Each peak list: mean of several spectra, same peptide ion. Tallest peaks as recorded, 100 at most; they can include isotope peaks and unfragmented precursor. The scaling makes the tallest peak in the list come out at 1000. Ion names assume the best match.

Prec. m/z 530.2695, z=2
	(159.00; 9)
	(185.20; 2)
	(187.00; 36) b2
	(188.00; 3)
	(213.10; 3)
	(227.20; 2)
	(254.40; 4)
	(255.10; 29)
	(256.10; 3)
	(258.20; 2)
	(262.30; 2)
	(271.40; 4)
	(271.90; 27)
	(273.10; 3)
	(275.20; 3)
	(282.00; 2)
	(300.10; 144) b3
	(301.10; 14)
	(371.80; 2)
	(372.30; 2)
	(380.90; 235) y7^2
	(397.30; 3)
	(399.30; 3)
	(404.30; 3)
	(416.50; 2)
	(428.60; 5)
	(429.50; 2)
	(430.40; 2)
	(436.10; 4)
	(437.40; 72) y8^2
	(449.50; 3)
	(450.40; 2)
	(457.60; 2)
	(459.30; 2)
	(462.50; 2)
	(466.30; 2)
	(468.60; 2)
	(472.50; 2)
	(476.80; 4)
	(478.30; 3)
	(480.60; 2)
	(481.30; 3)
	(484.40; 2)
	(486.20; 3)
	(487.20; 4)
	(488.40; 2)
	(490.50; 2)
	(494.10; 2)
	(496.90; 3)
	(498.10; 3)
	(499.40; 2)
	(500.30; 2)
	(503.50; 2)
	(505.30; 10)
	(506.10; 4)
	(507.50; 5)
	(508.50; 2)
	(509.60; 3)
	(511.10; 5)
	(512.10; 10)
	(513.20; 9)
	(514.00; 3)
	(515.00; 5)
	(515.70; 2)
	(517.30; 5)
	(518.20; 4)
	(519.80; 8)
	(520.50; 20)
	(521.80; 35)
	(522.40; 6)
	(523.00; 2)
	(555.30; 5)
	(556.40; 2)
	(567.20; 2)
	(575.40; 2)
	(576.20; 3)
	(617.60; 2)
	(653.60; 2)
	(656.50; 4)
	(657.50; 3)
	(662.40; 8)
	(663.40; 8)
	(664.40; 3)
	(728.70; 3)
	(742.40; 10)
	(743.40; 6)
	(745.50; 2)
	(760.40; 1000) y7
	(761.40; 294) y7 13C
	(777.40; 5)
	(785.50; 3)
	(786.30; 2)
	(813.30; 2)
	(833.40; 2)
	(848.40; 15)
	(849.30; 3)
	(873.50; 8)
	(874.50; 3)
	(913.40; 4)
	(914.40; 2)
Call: DAIPSATEQK - about even

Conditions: Taxon: Rattus norvegicus. Fragmentation type: CID. Fragments were measured at unit resolution, so match them within 0.5 m/z.